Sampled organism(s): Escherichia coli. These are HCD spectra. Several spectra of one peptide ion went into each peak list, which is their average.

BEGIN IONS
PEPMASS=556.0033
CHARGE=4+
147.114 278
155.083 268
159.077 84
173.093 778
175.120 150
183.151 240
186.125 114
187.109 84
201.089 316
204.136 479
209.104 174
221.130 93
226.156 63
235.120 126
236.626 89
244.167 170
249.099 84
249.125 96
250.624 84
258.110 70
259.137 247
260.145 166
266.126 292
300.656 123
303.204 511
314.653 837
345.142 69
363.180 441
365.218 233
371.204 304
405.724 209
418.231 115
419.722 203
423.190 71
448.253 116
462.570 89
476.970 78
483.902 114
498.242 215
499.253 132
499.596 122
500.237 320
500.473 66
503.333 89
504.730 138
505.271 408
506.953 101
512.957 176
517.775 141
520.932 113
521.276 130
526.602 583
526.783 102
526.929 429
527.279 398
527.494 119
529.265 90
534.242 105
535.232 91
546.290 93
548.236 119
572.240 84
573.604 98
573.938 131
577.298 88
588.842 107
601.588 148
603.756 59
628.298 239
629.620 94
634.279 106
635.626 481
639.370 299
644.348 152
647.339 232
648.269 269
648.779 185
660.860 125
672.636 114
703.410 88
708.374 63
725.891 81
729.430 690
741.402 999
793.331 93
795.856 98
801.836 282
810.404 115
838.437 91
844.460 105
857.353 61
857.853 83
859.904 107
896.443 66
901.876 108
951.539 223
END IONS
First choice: AEGEKC[Carbamidomethyl]PRC[Carbamidomethyl]WHYTQDVGK
Posterior probability: 0.99
PTMs: carbamidomethylation on C6 and carbamidomethylation on C9 | Formula: C94H141N29O30S2 | Theoretical neutral mass: 2219.9841 Da | Bond coverage: 10 of 17 | From protein: Isoleucine--tRNA ligase (ileS, P00956) | Location: 896-913 | Protein's organism: Escherichia coli
Fragment matches:
173.093	a2
303.204	y3
204.136	y2
201.089	b2
147.114	y1
647.339	y6
418.231	y4
810.404	y7
186.125	y2-H2O
483.902	y11(3+)
249.125	b5-H2O(2+)
546.290	y5
529.265	y5-NH3
187.109	y2-NH3
258.110	b3